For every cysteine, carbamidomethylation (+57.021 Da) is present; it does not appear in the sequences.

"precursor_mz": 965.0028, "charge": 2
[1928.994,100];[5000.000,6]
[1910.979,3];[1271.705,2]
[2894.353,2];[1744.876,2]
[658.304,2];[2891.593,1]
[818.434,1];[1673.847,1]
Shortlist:
#1 LAAASDEPVKETQNLQSK (60%)
Precursor neutral mass: 1927.991 Da
Peak assignments: 658.304 [b(7)], 818.434 [y(7)], 1271.705 [y(11)], 1673.847 [y(15)], 1744.876 [y(16)], 1928.994 [precursor]

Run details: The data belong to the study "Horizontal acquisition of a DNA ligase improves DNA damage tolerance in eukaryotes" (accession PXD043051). The sample comes from Adineta vaga. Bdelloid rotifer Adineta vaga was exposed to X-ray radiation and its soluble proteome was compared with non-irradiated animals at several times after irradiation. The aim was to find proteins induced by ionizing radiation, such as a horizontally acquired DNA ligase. Sample conditions: material: whole animal soluble protein extract. The digestion used trypsin. Tandem mass spectra were obtained on timsTOF Pro.